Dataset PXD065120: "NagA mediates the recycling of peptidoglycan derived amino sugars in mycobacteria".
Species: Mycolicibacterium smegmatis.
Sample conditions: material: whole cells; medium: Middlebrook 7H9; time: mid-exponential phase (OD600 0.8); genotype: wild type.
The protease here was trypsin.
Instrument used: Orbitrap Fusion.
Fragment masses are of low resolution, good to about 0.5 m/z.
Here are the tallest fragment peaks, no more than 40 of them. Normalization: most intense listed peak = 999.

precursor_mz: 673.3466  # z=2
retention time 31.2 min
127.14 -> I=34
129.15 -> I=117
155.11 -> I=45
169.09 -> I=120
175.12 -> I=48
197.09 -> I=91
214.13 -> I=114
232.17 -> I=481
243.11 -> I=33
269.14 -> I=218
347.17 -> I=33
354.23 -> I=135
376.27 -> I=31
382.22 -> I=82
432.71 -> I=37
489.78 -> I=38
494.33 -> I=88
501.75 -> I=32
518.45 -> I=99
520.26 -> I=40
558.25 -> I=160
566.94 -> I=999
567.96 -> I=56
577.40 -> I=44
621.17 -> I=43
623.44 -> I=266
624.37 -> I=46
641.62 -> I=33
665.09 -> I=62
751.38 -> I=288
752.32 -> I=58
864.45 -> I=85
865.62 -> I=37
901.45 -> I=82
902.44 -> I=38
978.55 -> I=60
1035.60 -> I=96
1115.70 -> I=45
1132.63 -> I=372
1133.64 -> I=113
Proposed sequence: VNPGNIKEFDGR, very high
Modifications: none | Chemical formula: C58H92N18O19 | Calculated monoisotopic mass: 1344.6786 Da | Error: +0.0 ppm | Bond coverage: 10 of 11 | Taxon: Mycolicibacterium smegmatis | Neutral mass: 1344.679 Da
Peaks accounted for: 175.12 [y1]; 197.09 [b2-NH3]; 214.13 [b2]; 232.17 [y2]; 347.17 [y3]; 376.27 [y6^2]; 432.71 [y7^2]; 489.78 [y8^2]; 494.33 [y4]; 518.45 [y9^2]; 566.94 [y10^2]; 577.40 [b6-H2O]; 623.44 [y5]; 624.37 [y5 iso1]; 751.38 [y6]; 752.32 [y6 iso1]; 864.45 [y7]; 865.62 [y7 iso1]; 978.55 [y8]; 1035.60 [y9]; 1115.70 [y10-NH3]; 1132.63 [y10]; 1133.64 [y10 iso1]